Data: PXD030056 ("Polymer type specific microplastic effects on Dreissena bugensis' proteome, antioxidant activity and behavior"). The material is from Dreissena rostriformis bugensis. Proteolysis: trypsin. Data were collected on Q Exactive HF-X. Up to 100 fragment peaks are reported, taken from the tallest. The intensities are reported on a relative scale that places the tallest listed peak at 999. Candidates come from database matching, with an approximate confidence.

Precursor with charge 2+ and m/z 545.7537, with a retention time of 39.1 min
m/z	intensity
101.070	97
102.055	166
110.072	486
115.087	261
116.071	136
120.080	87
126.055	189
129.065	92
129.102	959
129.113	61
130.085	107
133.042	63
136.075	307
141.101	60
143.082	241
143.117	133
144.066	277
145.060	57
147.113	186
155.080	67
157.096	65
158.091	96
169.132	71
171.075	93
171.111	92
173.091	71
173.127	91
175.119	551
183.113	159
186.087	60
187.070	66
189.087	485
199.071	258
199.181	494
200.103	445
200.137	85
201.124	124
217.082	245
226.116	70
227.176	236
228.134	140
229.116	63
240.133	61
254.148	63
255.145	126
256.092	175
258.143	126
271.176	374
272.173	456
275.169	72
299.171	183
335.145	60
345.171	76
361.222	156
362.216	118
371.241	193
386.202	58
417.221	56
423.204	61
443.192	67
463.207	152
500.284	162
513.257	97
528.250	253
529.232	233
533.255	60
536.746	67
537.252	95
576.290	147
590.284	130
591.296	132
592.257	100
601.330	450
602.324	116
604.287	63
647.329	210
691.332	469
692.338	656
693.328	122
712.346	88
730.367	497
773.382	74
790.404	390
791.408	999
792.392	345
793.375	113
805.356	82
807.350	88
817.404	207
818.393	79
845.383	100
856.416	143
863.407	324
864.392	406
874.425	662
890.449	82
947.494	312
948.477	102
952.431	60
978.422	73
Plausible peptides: {"DTGSETEVPR": "99%"}
Molecular formula: C43H71N13O20 | Theoretical neutral mass: 1089.4938 Da | Precursor mass error: -0.9 ppm | Intensity explained: 26% | Bond coverage: 8 of 9 | Neutral mass: 1089.493 Da
Interpreted peaks:
ion	m/z
y1	175.12
y2	272.17
y3	371.24
y4	500.28
y5	601.33
y6	730.37
y7	817.40
y8	874.43
b2	217.08
y1-NH3	158.09
y2-NH3	255.15
y8-H2O	856.42
b2-H2O	199.07
b3-H2O	256.09
a2	189.09
p-H2O^2+	536.75
immonium E	102.06
immonium R	129.11